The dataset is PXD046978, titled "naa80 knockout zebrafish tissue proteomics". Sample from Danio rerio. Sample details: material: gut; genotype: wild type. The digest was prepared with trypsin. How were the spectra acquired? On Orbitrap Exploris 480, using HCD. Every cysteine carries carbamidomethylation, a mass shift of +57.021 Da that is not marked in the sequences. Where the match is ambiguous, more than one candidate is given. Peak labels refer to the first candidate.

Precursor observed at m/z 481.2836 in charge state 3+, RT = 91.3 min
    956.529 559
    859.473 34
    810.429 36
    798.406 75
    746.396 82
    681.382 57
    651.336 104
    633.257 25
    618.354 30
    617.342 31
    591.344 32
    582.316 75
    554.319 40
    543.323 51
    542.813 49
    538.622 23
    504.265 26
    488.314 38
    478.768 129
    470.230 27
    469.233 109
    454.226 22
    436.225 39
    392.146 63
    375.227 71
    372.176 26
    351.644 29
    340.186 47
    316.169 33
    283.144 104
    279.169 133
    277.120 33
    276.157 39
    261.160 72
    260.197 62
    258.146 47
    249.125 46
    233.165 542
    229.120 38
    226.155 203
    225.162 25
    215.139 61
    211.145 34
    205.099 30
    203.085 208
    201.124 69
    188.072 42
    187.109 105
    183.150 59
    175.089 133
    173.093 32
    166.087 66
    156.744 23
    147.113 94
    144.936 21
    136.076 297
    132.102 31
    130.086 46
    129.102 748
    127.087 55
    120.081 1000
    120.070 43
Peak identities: 147.113 y1; 276.157 y2; 375.227 y3; 488.314 y4; 617.342 y5; 746.396 y6; 859.473 y7; 956.529 y8; 478.768 y8++; 542.813 y9++; 591.344 y10++; 261.160 b2; 129.102 y1-H2O; 130.086 y1-NH3; 258.146 y2-H2O; 233.165 a2; 183.150 internal LP-CO; 201.124 internal VE-CO; 211.145 internal LP; 226.155 internal PK; 229.120 internal VE; 340.186 internal PIE; 372.176 internal IEE; 469.233 internal PIEE; 582.316 internal PIEEI; 681.382 internal PIEEIV; 120.081 F immonium
Proposed sequence: FLPKPIEEIVEK - 0.99
Precursor error: +4.3 ppm
Bonds covered: 10 of 11
Precursor neutral mass: 1440.829 Da
Peptide ends: one end was not made by the enzyme